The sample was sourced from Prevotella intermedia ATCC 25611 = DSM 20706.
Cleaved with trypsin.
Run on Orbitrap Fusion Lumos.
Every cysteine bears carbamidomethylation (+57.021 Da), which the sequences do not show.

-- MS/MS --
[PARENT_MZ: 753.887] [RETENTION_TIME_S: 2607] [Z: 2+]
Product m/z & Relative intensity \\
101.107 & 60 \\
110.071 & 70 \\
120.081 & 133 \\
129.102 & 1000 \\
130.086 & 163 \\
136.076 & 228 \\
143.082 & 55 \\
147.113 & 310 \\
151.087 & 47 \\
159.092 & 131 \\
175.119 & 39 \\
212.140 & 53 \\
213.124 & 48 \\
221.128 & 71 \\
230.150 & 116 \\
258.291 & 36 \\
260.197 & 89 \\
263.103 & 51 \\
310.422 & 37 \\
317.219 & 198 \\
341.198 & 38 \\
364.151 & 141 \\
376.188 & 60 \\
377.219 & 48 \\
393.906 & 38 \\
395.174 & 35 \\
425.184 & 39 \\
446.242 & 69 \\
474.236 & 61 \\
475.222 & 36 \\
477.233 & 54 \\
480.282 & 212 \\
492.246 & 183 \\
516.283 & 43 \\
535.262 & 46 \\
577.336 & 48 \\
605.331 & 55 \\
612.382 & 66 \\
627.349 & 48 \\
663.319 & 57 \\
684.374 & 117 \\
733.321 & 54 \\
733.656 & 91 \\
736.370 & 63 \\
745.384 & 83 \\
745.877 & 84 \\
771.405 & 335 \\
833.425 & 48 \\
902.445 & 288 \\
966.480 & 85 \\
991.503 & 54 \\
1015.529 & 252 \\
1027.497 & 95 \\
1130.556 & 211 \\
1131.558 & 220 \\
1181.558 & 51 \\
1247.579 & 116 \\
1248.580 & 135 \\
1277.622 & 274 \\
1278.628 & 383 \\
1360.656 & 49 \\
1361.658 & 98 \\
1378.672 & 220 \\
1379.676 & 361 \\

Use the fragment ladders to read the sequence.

The precursor, m/z 753.887 with charge state 2+, has neutral mass 1505.759 Da.

We read the y series from the C-terminus, starting from water plus a proton (19.018):
y1 147.113: +128.095 = K
y2 260.197: +113.084 = L/I
y3 317.219: +57.022 = G
y4 480.282: +163.063 = Y
y5 627.349: +147.067 = F
y6 684.374: +57.025 = G
y7 771.405: +87.031 = S
y8 902.445: +131.040 = M
y9 1015.529: +113.084 = L/I
y10 1130.556: +115.027 = D
y11 1277.622: +147.066 = F
y12 1378.672: +101.050 = T
Delta (MH+ - last y): 128.09 = K

The b ladder begins at 1.007 (a proton) and is read from the N-terminus:
b2 230.150: +229.143 = a gap, perhaps K + T
b3 377.219: +147.069 = F
b4 492.246: +115.027 = D
b5 605.331: +113.085 = L/I
b6 736.370: +131.039 = M
b? 1027.497: +291.127 = a gap, perhaps Q + Y
b? 1247.579: +220.082 = a gap, perhaps G + Y
b? 1360.656: +113.077 = L/I
Last b -> MH+ - H2O (whole peptide): 128.10 = K

For the matched peptide, KTFDLMSGFYGIK, the calculated mass is 1505.759 Da. Note that the steps do not separate L from I.

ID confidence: 0.99
Peak assignments:
- y1-H2O, 129.102
- y11 iso1, 1278.628
- y12 iso1, 1379.676
- y7, 771.405
- y1, 147.113
- y8, 902.445
- y11, 1277.622
- y9, 1015.529
- immonium Y, 136.076
- y10 iso1, 1131.558
- y12, 1378.672
- y4, 480.282
- y10, 1130.556
- y3, 317.219
- b4, 492.246
- y1-NH3, 130.086
- internal-TFD, 364.151
- b11 iso1, 1248.580
- immonium F, 120.081
- y6, 684.374
- b11, 1247.579
- b2, 230.150
- y12-NH3, 1361.658
- b9, 1027.497
- y2, 260.197
- b6, 736.370
- b4-H2O, 474.236
- a1, 101.107
- internal-FDL, 376.188
- b5, 605.331
- internal-TFDL, 477.233
- b2-H2O, 212.140
- internal-FD, 263.103
- b12, 1360.656
- y5, 627.349
- b3, 377.219
- a5, 577.336
- b2-NH3, 213.124
- internal-GFYG, 425.184
- b4-NH3, 475.222